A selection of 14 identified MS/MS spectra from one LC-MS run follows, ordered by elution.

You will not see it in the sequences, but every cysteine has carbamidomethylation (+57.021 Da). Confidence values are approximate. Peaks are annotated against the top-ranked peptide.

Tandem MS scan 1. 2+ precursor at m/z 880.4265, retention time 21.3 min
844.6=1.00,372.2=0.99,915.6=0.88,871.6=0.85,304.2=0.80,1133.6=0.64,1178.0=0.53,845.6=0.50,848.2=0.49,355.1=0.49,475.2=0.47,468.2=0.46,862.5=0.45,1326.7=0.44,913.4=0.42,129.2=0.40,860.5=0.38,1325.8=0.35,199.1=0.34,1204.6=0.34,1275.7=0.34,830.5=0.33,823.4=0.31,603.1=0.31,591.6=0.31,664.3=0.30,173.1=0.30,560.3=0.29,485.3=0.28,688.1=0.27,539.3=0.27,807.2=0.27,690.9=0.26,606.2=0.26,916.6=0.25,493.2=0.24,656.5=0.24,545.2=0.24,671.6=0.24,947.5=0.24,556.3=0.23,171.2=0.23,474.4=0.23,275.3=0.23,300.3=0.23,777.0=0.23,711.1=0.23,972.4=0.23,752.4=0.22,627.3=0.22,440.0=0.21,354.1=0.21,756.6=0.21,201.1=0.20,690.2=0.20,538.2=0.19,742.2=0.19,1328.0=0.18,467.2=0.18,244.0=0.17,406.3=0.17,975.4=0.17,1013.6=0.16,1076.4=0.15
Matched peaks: [(304.2, "y3"), (560.3, "y6"), (860.5, "y9"), (975.4, "y10"), (1076.4, "y11"), (1133.6, "y12"), (1204.6, "y13"), (603.1, "y13^2"), (1275.7, "y14"), (244.0, "b2"), (372.2, "b3"), (485.3, "b4"), (556.3, "b5"), (627.3, "b6"), (354.1, "b3-H2O"), (355.1, "b3-NH3"), (467.2, "b4-H2O"), (468.2, "b4-NH3"), (538.2, "b5-H2O"), (539.3, "b5-NH3"), (871.6, "parent-H2O^2")]
Leading candidate: QDQLAAGTDGKDGKAPTS, 99%
Molecular formula: C71H118N22O30
Observed mass: 1758.838 Da

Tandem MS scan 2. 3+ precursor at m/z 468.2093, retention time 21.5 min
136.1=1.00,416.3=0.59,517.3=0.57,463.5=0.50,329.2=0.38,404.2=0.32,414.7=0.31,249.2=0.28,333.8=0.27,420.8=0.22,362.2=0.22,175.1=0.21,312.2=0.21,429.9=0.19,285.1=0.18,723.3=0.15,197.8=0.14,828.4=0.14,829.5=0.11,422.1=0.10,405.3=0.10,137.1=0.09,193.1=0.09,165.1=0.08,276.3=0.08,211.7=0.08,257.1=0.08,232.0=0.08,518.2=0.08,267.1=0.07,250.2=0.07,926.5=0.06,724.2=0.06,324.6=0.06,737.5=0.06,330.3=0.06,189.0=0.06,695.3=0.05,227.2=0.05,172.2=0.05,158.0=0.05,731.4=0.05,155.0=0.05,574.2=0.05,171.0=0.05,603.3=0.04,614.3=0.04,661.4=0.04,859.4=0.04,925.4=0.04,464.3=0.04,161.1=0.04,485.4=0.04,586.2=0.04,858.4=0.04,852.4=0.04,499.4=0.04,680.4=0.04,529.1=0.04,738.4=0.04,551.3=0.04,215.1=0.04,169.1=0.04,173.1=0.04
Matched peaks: [(175.1, "y1"), (232.0, "y2"), (329.2, "y3"), (165.1, "y3^2"), (416.3, "y4"), (517.3, "y5"), (680.4, "y6"), (737.5, "y7"), (852.4, "y8"), (285.1, "b2"), (422.1, "b3"), (211.7, "b3^2"), (551.3, "b4"), (276.3, "b4^2"), (333.8, "b5^2"), (723.3, "b6"), (362.2, "b6^2"), (586.2, "b10^2"), (215.1, "y2-NH3"), (312.2, "y3-NH3"), (267.1, "b2-H2O"), (404.2, "b3-H2O"), (257.1, "a2"), (136.1, "imm. Y"), (405.3, "b3-H2O+i"), (518.2, "y5+i"), (724.2, "b6+i")]
Leading candidate: HFHEDGYTSPGR, 99%
Molecular formula: C61H83N19O20
Observed mass: 1401.606 Da

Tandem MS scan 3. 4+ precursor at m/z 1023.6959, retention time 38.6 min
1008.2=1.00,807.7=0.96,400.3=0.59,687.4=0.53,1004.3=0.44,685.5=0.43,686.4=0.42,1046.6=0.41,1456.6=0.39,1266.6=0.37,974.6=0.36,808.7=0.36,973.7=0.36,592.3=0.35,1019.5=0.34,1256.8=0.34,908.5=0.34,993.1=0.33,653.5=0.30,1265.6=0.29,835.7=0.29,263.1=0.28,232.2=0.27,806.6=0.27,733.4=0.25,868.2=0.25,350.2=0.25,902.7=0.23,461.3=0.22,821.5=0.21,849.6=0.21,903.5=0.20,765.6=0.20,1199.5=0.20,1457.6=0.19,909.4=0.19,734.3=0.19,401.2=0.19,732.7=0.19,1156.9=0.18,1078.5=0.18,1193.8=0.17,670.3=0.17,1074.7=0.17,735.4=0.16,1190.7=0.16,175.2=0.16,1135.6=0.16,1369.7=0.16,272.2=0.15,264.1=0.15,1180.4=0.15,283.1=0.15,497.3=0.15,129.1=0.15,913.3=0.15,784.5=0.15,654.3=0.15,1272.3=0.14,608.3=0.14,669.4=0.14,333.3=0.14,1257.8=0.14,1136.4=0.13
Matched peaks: [(175.2, "y1"), (272.2, "y2"), (400.3, "y3"), (733.4, "y6"), (1078.5, "y9"), (1369.7, "y12"), (685.5, "y12^2"), (973.7, "y17^2"), (1456.6, "y25^2"), (1046.6, "y28^3"), (1199.5, "y32^3"), (263.1, "b2"), (350.2, "b3"), (1180.4, "b21^2"), (908.5, "b24^3"), (497.3, "b4 or y4-H2O"), (608.3, "y10^2 or b5-H2O"), (1019.5, "parent-H2O^4"), (401.2, "y3+i")]
Leading candidate: M(+15.99)DSFESDKPGADQDLNDQHNVISYPGHTEDM(+15.99)ADKPR, 90%
Molecular formula: C169H255N49O66S2
Observed mass: 4090.754 Da

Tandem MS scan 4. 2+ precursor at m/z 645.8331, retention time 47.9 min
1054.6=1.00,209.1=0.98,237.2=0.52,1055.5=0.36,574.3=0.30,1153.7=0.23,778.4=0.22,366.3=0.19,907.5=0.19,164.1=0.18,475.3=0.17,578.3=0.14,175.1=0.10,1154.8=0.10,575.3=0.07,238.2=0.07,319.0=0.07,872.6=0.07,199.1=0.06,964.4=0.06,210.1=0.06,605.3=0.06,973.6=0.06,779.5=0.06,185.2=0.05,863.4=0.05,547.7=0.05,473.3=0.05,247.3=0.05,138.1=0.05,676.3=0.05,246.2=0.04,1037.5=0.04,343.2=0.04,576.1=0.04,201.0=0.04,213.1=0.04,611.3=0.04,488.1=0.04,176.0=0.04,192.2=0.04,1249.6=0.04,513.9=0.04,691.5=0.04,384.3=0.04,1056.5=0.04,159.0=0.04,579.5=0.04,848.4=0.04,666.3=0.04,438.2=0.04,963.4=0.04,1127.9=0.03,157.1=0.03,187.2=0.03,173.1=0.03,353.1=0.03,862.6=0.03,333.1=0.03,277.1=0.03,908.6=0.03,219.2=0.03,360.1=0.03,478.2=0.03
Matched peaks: [(175.1, "y1"), (246.2, "y2"), (360.1, "y3"), (578.3, "y5"), (691.5, "y6"), (778.4, "y7"), (907.5, "y8"), (1054.6, "y9"), (1153.7, "y10"), (237.2, "b2"), (384.3, "b3"), (157.1, "y1-H2O"), (343.2, "y3-NH3"), (1037.5, "y9-NH3"), (219.2, "b2-H2O"), (366.3, "b3-H2O"), (209.1, "a2"), (579.5, "y5+i"), (779.5, "y7+i"), (908.6, "y8+i"), (1055.5, "y9+i"), (1154.8, "y10+i")]
Leading candidate: HVFESLAFNAR, 99%
Molecular formula: C59H87N17O16
Observed mass: 1289.652 Da

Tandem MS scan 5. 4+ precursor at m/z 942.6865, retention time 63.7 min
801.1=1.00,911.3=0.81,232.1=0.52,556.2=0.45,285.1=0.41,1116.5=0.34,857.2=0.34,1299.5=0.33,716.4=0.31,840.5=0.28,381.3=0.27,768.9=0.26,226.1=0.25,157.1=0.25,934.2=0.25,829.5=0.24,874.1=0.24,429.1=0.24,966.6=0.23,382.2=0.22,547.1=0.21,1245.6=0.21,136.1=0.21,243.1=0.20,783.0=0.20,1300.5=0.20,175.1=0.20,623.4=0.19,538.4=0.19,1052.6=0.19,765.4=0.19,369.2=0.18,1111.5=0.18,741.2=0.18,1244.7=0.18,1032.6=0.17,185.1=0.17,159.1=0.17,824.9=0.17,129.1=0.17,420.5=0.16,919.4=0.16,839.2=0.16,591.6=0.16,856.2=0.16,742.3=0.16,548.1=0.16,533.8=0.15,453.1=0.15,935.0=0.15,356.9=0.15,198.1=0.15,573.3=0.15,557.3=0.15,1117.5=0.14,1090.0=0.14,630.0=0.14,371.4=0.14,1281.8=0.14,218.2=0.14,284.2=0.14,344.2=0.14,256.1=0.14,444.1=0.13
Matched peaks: [(284.2, "y2"), (381.3, "y3"), (1299.5, "y11"), (966.6, "y16^2"), (243.1, "b2"), (344.2, "b6^2"), (857.2, "b8"), (429.1, "b8^2"), (824.9, "b17^2"), (919.4, "b19^2"), (129.1, "y1-H2O"), (226.1, "b2-NH3"), (556.2, "b5-H2O"), (741.2, "b7-NH3"), (840.5, "b8-NH3"), (136.1, "imm. Y"), (159.1, "imm. W"), (1300.5, "y11+i")]
Leading candidate: QNPPHIAVSTTAGTGSETSWAYVITDTSDM(+15.99)DHPHK, 90%
Molecular formula: C161H243N45O58S
Observed mass: 3766.717 Da

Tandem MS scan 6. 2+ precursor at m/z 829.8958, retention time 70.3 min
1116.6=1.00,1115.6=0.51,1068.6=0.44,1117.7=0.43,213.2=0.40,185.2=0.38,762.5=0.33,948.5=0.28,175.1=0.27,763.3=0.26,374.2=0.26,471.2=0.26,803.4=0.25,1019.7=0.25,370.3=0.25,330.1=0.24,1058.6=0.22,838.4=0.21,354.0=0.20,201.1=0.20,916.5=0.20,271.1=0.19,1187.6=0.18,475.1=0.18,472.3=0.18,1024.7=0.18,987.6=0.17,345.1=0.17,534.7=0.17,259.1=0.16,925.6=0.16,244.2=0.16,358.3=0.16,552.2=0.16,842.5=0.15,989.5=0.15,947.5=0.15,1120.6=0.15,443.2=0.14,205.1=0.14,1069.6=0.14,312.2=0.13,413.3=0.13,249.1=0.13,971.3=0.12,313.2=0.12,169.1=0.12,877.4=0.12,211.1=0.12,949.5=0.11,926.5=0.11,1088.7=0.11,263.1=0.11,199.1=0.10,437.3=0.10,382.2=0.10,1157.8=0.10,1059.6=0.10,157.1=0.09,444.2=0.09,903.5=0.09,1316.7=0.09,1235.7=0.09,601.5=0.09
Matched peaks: [(175.1, "y1"), (345.1, "y3"), (842.5, "y8"), (971.3, "y9"), (1068.6, "y10"), (205.1, "b2"), (157.1, "y1-H2O"), (271.1, "y2-NH3"), (443.2, "y4-NH3"), (1069.6, "y10+i")]
Leading candidate: GM(+15.99)WAEPEPATLDGLR, 90%
Molecular formula: C72H111N19O24S
Observed mass: 1657.777 Da

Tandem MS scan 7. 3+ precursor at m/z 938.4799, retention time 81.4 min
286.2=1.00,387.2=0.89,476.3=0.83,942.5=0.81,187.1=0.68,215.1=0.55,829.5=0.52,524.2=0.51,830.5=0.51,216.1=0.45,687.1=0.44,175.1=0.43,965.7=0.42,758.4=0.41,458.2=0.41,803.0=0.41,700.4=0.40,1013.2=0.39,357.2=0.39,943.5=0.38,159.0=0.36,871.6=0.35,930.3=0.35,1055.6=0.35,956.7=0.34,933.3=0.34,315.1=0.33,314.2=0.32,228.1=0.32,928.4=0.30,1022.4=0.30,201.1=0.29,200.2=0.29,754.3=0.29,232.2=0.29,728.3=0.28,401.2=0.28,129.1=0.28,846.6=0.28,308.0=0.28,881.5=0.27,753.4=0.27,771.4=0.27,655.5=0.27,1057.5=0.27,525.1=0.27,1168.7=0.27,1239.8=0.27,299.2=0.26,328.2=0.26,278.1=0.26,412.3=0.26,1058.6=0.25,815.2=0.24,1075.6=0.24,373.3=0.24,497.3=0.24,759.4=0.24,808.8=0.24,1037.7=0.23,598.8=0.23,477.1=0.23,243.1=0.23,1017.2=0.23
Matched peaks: [(175.1, "y1"), (387.2, "y3"), (524.2, "y4"), (758.4, "y6"), (829.5, "y7"), (942.5, "y8"), (1055.6, "y9"), (1168.7, "y10"), (1239.8, "y11"), (728.3, "y14^2"), (965.7, "y19^2"), (1022.4, "y20^2"), (1057.5, "y21^2"), (215.1, "b2"), (286.2, "b3"), (357.2, "b4"), (458.2, "b5"), (700.4, "b8"), (771.4, "b9"), (497.3, "b6-H2O"), (753.4, "b9-H2O"), (754.3, "b9-NH3"), (187.1, "a2"), (759.4, "y6+i"), (943.5, "y8+i")]
Leading candidate: DVAATGNAAIGLSM(+15.99)AGSAALILAAYHPDR, 99%
Molecular formula: C121H197N35O40S
Observed mass: 2812.418 Da

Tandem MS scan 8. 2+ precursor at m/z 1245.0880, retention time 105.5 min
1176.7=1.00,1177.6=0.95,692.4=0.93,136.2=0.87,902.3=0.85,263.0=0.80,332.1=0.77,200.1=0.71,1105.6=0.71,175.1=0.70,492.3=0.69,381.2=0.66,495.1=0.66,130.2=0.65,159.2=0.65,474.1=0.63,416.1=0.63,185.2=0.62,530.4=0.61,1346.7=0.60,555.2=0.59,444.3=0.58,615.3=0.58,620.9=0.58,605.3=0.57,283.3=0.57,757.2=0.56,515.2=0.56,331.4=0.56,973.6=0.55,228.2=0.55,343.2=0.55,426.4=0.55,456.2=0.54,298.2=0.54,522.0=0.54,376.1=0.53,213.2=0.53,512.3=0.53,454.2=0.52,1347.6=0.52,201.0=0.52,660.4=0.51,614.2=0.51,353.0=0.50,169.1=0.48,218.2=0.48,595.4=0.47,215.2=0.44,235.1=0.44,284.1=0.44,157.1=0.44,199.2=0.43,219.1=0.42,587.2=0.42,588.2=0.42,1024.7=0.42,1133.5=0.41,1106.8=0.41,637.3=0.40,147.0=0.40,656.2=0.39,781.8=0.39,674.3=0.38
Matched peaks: [(147.0, "y1"), (218.2, "y2"), (331.4, "y3"), (530.4, "y5"), (973.6, "y10"), (1133.5, "y11"), (159.2, "b2"), (492.3, "b5"), (605.3, "b6"), (200.1, "y2-H2O"), (587.2, "b6-H2O"), (136.2, "imm. Y")]
Leading candidate: SADSMIYSAAFVLCAGADEAQIAK, 90%
Molecular formula: C107H169N27O37S2
Observed mass: 2488.161 Da

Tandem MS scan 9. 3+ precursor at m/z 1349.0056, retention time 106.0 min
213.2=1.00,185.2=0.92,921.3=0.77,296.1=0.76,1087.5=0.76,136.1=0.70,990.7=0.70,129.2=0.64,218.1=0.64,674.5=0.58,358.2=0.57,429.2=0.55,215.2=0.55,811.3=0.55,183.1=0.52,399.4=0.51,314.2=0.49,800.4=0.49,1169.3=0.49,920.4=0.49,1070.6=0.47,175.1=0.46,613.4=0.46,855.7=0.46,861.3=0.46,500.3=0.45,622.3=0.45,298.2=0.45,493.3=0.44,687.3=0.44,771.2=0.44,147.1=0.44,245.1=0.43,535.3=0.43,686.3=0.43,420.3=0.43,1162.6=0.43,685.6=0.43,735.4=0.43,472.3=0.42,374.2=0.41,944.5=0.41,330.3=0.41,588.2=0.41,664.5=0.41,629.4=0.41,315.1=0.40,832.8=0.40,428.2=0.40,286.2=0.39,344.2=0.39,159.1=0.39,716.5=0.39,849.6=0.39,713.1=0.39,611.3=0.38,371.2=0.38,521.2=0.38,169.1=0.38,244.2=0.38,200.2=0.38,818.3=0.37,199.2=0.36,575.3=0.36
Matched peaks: [(147.1, "y1"), (218.1, "y2"), (420.3, "y4"), (535.3, "y5"), (622.3, "y6"), (920.4, "y9"), (1162.6, "y11"), (213.2, "b2"), (314.2, "b3"), (185.2, "a2"), (286.2, "a3"), (136.1, "imm. Y")]
Leading candidate: LVTIDYLGEDTTSKEDADNTVAAYLALLEGLKSDSDAK, 90%
Molecular formula: C175H282N42O67
Observed mass: 4043.995 Da

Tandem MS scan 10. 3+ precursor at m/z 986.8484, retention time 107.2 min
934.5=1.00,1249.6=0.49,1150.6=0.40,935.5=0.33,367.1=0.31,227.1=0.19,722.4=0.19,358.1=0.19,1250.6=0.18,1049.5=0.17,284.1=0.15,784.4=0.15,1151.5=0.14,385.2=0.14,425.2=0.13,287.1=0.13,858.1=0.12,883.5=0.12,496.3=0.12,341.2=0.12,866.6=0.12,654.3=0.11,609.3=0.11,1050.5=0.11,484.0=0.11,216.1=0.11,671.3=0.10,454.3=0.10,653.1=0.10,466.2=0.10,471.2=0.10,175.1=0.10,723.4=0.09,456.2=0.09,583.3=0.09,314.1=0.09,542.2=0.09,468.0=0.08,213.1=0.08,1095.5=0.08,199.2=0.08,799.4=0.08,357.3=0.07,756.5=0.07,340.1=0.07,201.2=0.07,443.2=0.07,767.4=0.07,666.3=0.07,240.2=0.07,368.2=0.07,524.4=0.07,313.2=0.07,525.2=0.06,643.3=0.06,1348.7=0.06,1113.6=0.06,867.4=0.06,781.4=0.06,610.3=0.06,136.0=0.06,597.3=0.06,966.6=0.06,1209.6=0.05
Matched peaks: [(175.1, "y1"), (425.2, "y3"), (213.1, "y3^2"), (496.3, "y4"), (609.3, "y5"), (722.4, "y6"), (934.5, "y8"), (468.0, "y8^2"), (1049.5, "y9"), (1150.6, "y10"), (1249.6, "y11"), (1348.7, "y12"), (216.1, "b2"), (287.1, "b3"), (358.1, "b4"), (471.2, "b5"), (542.2, "b6"), (671.3, "b7"), (784.4, "b8"), (883.5, "b9"), (1113.6, "b11"), (858.1, "y16-H2O^2"), (199.2, "b2-NH3"), (340.1, "b4-H2O"), (341.2, "b4-NH3"), (454.3, "b5-NH3"), (524.4, "b6-H2O"), (654.3, "b7-NH3"), (767.4, "b8-NH3"), (966.6, "b10-H2O"), (1095.5, "b11-H2O"), (443.2, "a5"), (643.3, "a7"), (136.0, "imm. Y"), (610.3, "y5+i"), (723.4, "y6+i"), (935.5, "y8+i"), (1050.5, "y9+i"), (1151.5, "y10+i"), (1250.6, "y11+i")]
Leading candidate: TNAALAELVTELPEGTVVTDPDILASYR, 99%
Molecular formula: C130H212N32O46
Observed mass: 2957.523 Da

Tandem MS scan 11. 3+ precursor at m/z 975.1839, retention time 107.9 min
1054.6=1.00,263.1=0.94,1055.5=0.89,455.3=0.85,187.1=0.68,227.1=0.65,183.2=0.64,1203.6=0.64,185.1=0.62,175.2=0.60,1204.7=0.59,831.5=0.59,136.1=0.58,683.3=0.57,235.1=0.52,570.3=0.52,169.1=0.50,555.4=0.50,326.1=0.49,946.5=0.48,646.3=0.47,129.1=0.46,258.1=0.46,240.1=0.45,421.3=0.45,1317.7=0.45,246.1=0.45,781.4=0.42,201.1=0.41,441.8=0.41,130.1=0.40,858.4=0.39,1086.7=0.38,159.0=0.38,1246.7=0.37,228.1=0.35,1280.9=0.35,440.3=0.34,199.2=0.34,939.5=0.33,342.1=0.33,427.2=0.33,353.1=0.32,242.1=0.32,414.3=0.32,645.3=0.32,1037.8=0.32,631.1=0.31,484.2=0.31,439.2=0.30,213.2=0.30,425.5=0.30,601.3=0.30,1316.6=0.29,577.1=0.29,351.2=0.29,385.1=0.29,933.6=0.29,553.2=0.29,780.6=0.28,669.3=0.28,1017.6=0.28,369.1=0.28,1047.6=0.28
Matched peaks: [(175.2, "y1"), (246.1, "y2"), (645.3, "y6"), (831.5, "y8"), (946.5, "y9"), (1017.6, "y10"), (1203.6, "y12"), (1316.6, "y13"), (440.3, "b4"), (555.4, "b5"), (781.4, "b7"), (939.5, "b9"), (1054.6, "b10"), (1280.9, "b12"), (129.1, "a1"), (1204.7, "y12+i")]
Leading candidate: RGLIDLLSADPELDVIGEADSVSQALAR, 99%
Molecular formula: C125H211N35O45
Observed mass: 2922.530 Da

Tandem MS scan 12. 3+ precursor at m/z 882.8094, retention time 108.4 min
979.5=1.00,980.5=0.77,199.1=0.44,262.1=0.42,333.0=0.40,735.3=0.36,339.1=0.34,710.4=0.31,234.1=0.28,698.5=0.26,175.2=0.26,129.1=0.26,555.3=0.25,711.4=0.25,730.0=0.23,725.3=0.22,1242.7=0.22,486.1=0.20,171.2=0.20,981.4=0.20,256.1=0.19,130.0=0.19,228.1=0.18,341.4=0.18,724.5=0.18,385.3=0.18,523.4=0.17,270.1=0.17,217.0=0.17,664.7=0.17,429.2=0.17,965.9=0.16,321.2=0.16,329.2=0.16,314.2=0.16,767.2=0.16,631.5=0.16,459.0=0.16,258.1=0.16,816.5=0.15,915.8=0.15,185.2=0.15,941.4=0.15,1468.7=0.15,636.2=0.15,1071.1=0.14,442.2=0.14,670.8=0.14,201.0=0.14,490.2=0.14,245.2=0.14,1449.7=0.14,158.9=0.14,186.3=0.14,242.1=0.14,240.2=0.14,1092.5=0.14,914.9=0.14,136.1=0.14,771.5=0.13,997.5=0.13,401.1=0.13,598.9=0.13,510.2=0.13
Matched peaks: [(175.2, "y1"), (710.4, "y6"), (979.5, "y9"), (1092.5, "y10"), (725.3, "y14^2"), (965.9, "y19^2"), (333.0, "b3"), (816.5, "b8"), (997.5, "b10-NH3"), (234.1, "a2"), (262.1, "y2 or b2"), (980.5, "y9+i")]
Leading candidate: NFAVGDLVVVALPGTTLPGDFTISSR, 90%
Molecular formula: C120H192N30O37
Observed mass: 2645.406 Da

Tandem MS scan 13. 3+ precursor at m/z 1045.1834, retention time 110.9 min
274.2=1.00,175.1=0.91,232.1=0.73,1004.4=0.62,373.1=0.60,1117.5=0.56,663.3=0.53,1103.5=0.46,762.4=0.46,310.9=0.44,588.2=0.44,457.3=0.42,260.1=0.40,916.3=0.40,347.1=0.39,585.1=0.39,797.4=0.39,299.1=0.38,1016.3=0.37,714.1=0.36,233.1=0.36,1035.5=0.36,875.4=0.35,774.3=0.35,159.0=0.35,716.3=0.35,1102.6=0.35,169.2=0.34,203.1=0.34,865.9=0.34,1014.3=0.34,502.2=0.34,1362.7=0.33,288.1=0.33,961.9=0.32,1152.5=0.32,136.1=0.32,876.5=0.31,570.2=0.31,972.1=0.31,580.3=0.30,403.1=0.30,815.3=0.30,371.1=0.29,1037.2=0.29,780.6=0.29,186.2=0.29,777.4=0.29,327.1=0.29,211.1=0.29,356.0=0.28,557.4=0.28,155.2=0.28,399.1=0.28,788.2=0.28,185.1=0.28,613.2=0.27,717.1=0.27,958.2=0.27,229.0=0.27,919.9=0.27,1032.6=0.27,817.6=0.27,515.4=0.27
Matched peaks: [(175.1, "y1"), (232.1, "y2"), (347.1, "y3"), (588.2, "y6"), (716.3, "y7"), (815.3, "y8"), (1102.6, "y11"), (774.3, "y15^2"), (817.6, "y16^2"), (260.1, "b2"), (373.1, "b3"), (502.2, "b4"), (1016.3, "b19^2")]
Leading candidate: CVLELGGSDPFIVLSTDDLDATVQAAVDGR, 90%
Molecular formula: C134H217N35O49S
Observed mass: 3132.528 Da

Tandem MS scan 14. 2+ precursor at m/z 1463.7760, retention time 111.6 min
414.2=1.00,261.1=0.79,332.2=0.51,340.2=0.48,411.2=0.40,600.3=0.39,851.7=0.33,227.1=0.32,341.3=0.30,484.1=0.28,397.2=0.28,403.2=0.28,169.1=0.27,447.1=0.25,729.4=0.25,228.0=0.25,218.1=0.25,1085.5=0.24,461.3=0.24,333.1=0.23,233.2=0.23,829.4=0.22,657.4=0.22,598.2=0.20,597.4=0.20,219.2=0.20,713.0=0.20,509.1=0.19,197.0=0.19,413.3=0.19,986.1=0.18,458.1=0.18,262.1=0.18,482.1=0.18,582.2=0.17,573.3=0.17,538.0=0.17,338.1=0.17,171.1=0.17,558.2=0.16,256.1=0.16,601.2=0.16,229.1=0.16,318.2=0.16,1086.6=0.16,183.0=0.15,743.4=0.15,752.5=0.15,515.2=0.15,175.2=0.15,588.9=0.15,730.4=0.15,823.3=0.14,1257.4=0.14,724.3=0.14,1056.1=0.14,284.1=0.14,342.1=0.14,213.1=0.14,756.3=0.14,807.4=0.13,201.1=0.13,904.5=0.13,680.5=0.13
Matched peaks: [(218.1, "y2"), (414.2, "y4"), (600.3, "y5"), (729.4, "y6"), (1085.5, "y10"), (261.1, "b2"), (332.2, "b3"), (657.4, "b6"), (201.1, "y2-NH3"), (397.2, "y4-NH3"), (413.3, "b4-H2O"), (233.2, "a2"), (403.2, "a4"), (601.2, "y5+i"), (730.4, "y6+i"), (1086.6, "y10+i")]
Leading candidate: IFAVEPELAADTAESLALGSIVEWPVAK, 90%
Molecular formula: C135H212N30O42
Observed mass: 2925.537 Da

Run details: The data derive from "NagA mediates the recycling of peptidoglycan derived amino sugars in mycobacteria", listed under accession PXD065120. Species sampled: Mycolicibacterium smegmatis. Experimental condition: material: whole cells; medium: Middlebrook 7H9; time: mid-exponential phase (OD600 0.8); genotype: nagA deletion mutant. The protein sample was treated with trypsin for digestion. Recorded on Orbitrap Fusion. MS2 resolution: low (0.5 m/z tolerance).